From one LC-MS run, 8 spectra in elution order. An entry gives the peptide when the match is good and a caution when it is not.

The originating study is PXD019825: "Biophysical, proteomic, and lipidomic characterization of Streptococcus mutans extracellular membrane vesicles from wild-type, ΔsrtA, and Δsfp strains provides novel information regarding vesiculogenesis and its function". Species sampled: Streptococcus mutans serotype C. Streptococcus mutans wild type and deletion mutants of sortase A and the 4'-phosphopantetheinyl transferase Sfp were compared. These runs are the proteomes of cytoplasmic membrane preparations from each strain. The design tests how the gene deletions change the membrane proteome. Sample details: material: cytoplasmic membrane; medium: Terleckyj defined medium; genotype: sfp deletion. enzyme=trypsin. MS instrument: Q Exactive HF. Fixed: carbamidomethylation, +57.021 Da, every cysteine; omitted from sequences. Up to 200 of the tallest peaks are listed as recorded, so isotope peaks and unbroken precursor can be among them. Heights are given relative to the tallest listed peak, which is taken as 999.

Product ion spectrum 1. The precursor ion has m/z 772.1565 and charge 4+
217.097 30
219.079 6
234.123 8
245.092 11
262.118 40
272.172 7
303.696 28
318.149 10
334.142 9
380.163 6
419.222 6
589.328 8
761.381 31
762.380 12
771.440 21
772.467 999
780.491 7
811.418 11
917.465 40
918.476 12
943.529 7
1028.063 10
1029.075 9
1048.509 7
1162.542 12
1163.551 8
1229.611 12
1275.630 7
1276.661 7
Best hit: FNYTSVM(+15.99)AVPKVDKIVLNMGVGDAVSNAK selected as M+2
Confidence: highly likely, 90%
Modifications: oxidation on M7
Cleavages seen: 9 of 28
Peak identities: 917.465 is y10, 262.118 is b2, 761.381 is y8, 918.476 is y10+i, 762.380 is y8+i, 1162.542 is y12, 245.092 is b2-NH3, 1028.063 is y20^2, 318.149 is int. VM(+15.99)A, 334.142 is int. SVM(+15.99), 589.328 is y6, 234.123 is a2, 1163.551 is y12+i, 1275.630 is y13, 1048.509 is y11, 419.222 is y4, 219.079 is int. M(+15.99)A

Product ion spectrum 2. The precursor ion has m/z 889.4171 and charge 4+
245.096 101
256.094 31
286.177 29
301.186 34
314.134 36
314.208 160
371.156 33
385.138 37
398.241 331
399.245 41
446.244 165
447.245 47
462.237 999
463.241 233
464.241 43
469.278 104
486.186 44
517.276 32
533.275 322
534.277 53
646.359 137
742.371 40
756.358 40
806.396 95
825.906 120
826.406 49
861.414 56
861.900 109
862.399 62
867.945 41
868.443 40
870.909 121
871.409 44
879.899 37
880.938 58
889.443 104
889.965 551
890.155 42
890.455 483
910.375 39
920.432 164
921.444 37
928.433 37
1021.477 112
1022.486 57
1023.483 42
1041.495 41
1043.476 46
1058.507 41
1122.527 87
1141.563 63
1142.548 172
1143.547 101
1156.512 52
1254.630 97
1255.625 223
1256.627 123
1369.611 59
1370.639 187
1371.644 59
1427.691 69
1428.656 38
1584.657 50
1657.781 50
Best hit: TIVFN(+0.98)TNHDVLDGTETVISGASCTTNCLAPM(+15.99)AK
Confidence: about even, 50%
Could also be: TIVFNTN(+0.98)HDVLDGTETVISGASCTTNCLAPM(+15.99)AK [about even, 45%]
The fragments leave the site open.
Peak identities, assuming the first: 462.237 is y4, 398.241 is y4-CH4SO, 533.275 is y5, 463.241 is y4+i, 1255.625 is b11, 1370.639 is b12, 1142.548 is b10, 920.432 is y8, 314.208 is b3, 646.359 is y6, 1256.627 is b11+i, 870.909 is b16-H2O^2, 1021.477 is y9, 469.278 is y5-CH4SO, 1143.547 is b10+i, 245.096 is int. PM(+15.99), 806.396 is y7, 1122.527 is y10, 1427.691 is b13, 1369.611 is y12, 1371.644 is b12+i, 1022.486 is y9+i, 534.277 is y5+i, 1584.657 is y15, 1657.781 is b15, 1043.476 is b9, 871.409 is b16-H2O^2+i, 464.241 is y4+2i, 1023.483 is y9+2i, 399.245 is y4-CH4SO+i, 756.358 is b14-NH3^2, 879.899 is b16^2, 301.186 is y3-CH4SO

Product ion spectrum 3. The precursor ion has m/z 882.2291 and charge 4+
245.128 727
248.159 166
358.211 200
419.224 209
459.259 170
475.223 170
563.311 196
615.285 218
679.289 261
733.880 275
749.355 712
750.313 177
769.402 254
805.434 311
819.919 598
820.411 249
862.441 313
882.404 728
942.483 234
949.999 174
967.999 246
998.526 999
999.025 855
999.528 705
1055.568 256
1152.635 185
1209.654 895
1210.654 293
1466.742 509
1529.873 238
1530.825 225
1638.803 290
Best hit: AKKDLSGVTSTQISLPFITAGEAGPLHLETSLSR selected as M+1
Confidence: more likely than not, 75%
Could also be: AKKDLSGVTSTQ(+0.98)ISLPFITAGEAGPLHLETSLSR [less likely, 10%]
A deamidated peptide is hard to tell from a heavier isotope of the unmodified one.
Peak identities, assuming the first: 998.526 is y19^2, 1209.654 is y11, 999.025 is y19^2+i, 245.128 is y2-NH3, 999.528 is y19^2+2i, 819.919 is y16^2, 1466.742 is y14, 805.434 is y7, 1210.654 is y11+i, 733.880 is y14^2, 1055.568 is y9, 769.402 is y15^2, 1529.873 is b15, 942.483 is y8, 358.211 is y3-NH3, 563.311 is y5, 1152.635 is y10, 949.999 is y18^2, 459.259 is int. PFIT

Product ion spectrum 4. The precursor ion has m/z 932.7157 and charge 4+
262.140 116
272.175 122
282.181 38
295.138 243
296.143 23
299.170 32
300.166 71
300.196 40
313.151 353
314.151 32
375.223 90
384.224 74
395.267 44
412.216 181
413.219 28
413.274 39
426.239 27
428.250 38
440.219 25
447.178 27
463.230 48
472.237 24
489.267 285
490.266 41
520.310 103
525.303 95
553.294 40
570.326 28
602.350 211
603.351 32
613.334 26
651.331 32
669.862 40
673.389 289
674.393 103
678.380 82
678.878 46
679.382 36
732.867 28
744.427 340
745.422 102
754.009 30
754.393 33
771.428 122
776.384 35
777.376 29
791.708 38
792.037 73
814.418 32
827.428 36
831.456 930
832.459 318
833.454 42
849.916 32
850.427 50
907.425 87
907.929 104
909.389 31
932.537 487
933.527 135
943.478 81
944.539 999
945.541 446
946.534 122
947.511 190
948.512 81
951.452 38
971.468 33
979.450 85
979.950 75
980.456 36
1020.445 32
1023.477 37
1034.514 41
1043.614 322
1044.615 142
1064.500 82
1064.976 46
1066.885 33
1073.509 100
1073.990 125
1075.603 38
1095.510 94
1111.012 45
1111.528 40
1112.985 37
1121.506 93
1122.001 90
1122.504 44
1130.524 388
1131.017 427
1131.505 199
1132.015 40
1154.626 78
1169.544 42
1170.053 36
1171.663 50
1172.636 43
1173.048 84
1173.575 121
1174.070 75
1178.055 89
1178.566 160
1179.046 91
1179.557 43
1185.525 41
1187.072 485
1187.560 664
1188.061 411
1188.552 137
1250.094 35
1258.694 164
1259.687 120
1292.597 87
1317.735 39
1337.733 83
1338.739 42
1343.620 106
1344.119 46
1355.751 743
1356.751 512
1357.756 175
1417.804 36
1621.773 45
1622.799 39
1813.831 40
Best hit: no reliable match

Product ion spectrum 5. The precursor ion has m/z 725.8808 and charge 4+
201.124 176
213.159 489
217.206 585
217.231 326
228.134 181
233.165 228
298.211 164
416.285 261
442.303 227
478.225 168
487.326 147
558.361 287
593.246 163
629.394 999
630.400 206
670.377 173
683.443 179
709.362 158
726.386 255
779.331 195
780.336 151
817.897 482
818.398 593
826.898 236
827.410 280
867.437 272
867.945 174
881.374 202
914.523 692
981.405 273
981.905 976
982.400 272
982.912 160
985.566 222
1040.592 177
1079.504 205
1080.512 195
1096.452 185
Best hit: ILQMHAN(+0.98)SRQEIETVYAGDIAAAVGLK selected as M+1
Confidence: about even, 60%
Could also be: ILQMHANSRQ(+0.98)EIETVYAGDIAAAVGLK selected as M+1 [less likely, 15%]; ILQ(+0.98)MHANSRQEIETVYAGDIAAAVGLK selected as M+1 [less likely, 10%]
Peak identities, assuming the first: 629.394 is y7, 914.523 is y10, 818.398 is b14-NH3^2, 817.897 is b14-H2O^2, 558.361 is y6, 867.437 is b15-H2O^2, 416.285 is y4, 826.898 is b14^2, 985.566 is y11, 630.400 is y7+i, 1079.504 is b19^2, 228.134 is int. AVG, 201.124 is int. TV, 867.945 is b15-H2O^2+i, 487.326 is y5

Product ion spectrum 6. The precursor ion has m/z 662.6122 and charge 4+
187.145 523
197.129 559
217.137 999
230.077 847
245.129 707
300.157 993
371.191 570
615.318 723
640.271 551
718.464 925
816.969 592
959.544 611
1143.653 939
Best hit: MLADLAVNDAAAFTVLADAAKEKLGK selected as M+1
Confidence: about even, 60%
Peak identities: 217.137 is a2, 1143.653 is y11, 230.077 is int. ND, 615.318 is b6, 245.129 is b2, 959.544 is y9, 816.969 is y16^2, 371.191 is int. ADLA

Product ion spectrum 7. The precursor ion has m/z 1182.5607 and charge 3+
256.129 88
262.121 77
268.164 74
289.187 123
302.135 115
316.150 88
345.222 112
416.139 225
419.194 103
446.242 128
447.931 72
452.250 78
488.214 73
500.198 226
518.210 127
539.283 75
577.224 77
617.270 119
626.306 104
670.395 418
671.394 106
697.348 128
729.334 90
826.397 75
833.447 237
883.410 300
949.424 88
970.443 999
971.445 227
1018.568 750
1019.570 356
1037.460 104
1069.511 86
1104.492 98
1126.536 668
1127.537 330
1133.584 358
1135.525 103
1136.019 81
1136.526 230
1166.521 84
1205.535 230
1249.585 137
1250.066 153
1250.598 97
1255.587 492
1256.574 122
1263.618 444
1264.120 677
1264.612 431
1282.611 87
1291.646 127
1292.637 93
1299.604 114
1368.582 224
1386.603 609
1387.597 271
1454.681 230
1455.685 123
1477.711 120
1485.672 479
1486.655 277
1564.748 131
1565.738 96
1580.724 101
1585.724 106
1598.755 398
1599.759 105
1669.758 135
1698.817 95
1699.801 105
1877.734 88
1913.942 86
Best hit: SEVSDVFNAVIDGTDATM(+15.99)LSGESAN(+0.98)GKYPVEAVR
Confidence: highly likely, 90%
Modifications: oxidation on M18 and deamidation on N25
Error: +2.5 ppm
Cleavages seen: 14 of 33
Peak identities: 1018.568 is y9, 1126.536 is y22-H2O^2, 670.395 is y6, 1133.584 is y10, 1019.570 is y9+i, 833.447 is y7, 500.198 is b5-H2O, 1249.585 is y24^2, 1564.748 is y15, 518.210 is b5, 1291.646 is y12, 1477.711 is y14, 617.270 is b6, 302.135 is int. VSD, 345.222 is y3, 671.394 is y6+i, 1135.525 is y22^2, 1565.738 is y15+i, 949.424 is b9, 316.150 is b3, 1136.019 is y22^2+i

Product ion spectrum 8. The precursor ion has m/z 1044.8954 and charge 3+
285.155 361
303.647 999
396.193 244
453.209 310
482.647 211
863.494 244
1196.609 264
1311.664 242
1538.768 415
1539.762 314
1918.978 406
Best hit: QGVQGITDLITSPGLINLDFADVKTVMASK selected as M+1
Confidence: about even, 60%
Peak identities: 1538.768 is y14, 1918.978 is b19-NH3, 285.155 is b3, 1539.762 is y14+i, 453.209 is b5-NH3, 1196.609 is b12-NH3, 863.494 is y8, 396.193 is b4-NH3, 1311.664 is y12